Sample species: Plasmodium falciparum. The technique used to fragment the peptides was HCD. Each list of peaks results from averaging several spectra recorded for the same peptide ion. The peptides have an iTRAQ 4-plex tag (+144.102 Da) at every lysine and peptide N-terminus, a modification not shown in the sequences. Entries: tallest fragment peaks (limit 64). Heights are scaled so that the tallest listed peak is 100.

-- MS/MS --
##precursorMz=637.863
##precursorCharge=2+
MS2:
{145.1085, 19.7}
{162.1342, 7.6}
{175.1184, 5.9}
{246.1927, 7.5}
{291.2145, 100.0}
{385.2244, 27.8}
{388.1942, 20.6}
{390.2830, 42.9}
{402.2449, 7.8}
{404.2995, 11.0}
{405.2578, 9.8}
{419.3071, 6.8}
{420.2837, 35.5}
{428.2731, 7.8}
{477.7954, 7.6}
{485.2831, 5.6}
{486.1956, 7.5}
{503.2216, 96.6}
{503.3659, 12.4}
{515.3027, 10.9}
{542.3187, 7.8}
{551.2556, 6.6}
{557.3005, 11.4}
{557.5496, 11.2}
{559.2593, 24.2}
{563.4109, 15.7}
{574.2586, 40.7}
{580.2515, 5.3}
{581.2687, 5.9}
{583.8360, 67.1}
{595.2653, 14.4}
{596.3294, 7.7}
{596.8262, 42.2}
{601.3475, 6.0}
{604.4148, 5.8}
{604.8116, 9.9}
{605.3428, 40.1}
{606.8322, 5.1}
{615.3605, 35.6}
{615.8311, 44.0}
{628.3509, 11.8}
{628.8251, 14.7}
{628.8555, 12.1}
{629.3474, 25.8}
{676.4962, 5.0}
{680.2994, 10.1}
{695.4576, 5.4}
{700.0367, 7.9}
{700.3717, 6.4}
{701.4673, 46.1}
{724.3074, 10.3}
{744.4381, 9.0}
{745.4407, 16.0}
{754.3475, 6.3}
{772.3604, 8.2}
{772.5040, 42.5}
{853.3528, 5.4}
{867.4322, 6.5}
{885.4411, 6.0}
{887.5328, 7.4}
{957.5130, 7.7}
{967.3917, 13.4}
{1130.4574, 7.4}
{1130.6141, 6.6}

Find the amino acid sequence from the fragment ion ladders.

The precursor has m/z 637.863 and charge 2+, which gives a neutral mass of 1273.711 Da.

Series: y; read from: C-terminus; start: water plus a proton (19.018):
y1 291.2145: +272.1967 = K(+144.10)
y2 390.2830: +99.0685 = V
y3 503.3659: +113.0829 = L/I
y4 604.4148: +101.0489 = T
y5 701.4673: +97.0525 = P
y6 772.5040: +71.0367 = A
y7 887.5328: +115.0288 = D
How far from the last y ion to MH+? 387.19 = possibly D + Q, or E + N, or G + W, after taking off the terminal +144.10

Take a proton (1.007) as the start and read the b series from the N-terminus:
b2 388.1942: +387.1869 = possibly D + Q, or E + N, or G + W, after taking off the terminal +144.10
b3 503.2216: +115.0274 = D
b4 574.2586: +71.0370 = A
b6 772.3604: +198.1018 = possibly P + T
b7 885.4411: +113.0807 = L/I
What remains between the final b ion and the whole peptide (MH+, less water)? 371.27 = possibly K(+144.10) + V

These steps get as far as <387.1869>DAPTLVK, leaving the gaps open. Each L may be isoleucine.

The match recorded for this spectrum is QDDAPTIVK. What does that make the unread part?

(+144.10)-QD accounts for the 387.1869 gap (calc. 387.188).
Total: 1273.712 Da calculated, 1273.711 Da from the precursor.

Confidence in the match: very high
Matched peaks: 291.2145 (y1); 503.2216 (b3); 701.4673 (y5); 390.2830 (y2); 772.5040 (y6); 574.2586 (b4); 629.3474 (precursor-NH3²⁺); 388.1942 (b2); 145.1085 (tag ion); 503.3659 (y3); 628.8555 (precursor-H2O²⁺); 772.3604 (b6); 486.1956 (b3-NH3); 887.5328 (y7); 867.4322 (b7-H2O); 754.3475 (b6-H2O); 885.4411 (b7); 604.4148 (y4)